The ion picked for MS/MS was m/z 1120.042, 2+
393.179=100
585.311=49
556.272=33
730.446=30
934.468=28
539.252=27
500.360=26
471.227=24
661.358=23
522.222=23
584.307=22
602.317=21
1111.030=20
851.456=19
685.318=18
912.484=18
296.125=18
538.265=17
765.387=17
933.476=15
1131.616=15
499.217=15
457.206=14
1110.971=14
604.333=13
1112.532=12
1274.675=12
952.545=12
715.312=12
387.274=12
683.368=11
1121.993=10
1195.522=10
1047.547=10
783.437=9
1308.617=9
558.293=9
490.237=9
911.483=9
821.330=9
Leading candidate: ENVNVEEM[Oxidation]FNC[Propionamide]ITELVLR
Confidence: 90%
Elemental formula: C95H155N25O33S2
Theoretical neutral mass: 2238.0661 Da
Backbone bonds with an ion: 7 of 17
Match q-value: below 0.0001
Protein: Ras-related protein Rab-35 (RAB35, Q15286)
Position in protein: 153-170
Observed mass: 2238.069 Da
Order not shown by the fragments: E1-N4, E7-F9, N10-I12, T13-E14, V16-R18
Explained peaks: 387.27 is y3; 457.21 is b4; 500.36 is y4; 538.27 is b5-H2O; 539.25 is b5-NH3; 556.27 is b5; 685.32 is b6; 730.45 is y6; 1111.03 is precursor-H2O²⁺; 1131.62 is y9

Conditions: Organism of origin: Homo sapiens. Sample details: material: cerebral cortex; clinical group: chronic traumatic encephalopathy; extract: sarkosyl-insoluble fraction. For digestion, trypsin was used. Data were collected on timsTOF Pro.